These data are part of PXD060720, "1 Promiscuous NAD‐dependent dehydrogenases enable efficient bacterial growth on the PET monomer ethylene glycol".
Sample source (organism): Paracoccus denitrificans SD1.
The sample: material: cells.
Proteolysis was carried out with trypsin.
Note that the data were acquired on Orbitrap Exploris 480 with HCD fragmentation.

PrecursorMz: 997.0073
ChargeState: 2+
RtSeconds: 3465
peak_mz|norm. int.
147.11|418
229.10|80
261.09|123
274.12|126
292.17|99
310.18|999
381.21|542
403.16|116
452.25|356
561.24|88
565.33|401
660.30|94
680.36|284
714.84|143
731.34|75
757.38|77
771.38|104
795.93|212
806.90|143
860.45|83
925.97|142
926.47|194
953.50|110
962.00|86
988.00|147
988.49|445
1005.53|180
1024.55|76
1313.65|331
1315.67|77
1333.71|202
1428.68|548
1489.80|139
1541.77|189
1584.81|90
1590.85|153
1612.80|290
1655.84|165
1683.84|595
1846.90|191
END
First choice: AAMETGVATRPLDDIAAYK
Est. probability: 0.99
PTMs: none; Precursor error: +0.7 ppm; Protein match: Malate dehydrogenase (Oxaloacetate-decarboxylating) (NADP(+))., Phosphate acetyltransferase (Pden_2224, A1B472); Location: 402-420; Organism: Paracoccus denitrificans; Order not fixed by the main ion series: T9-R10, P11-D13
Ions assigned:
y1	147.11
internal-ME	261.09
b3	274.12
y2-H2O	292.17
y2	310.18
y3	381.21
b4	403.16
y4	452.25
b6	561.24
y5	565.33
b7	660.30
y6	680.36
b14 2+	714.84
b8	731.34
b15 2+	771.38
y15 2+	795.93
b16 2+	806.90
y16 2+	860.45
y17 2+	925.97
y17 2+ isotope	926.47
precursor-H2O 2+	988.00
b10	988.49
y9	1005.53
b13	1313.65
y12	1333.71
b14	1428.68
y14	1489.80
b15	1541.77
a16	1584.81
y15	1590.85
b16	1612.80
a17	1655.84
b17	1683.84
b18	1846.90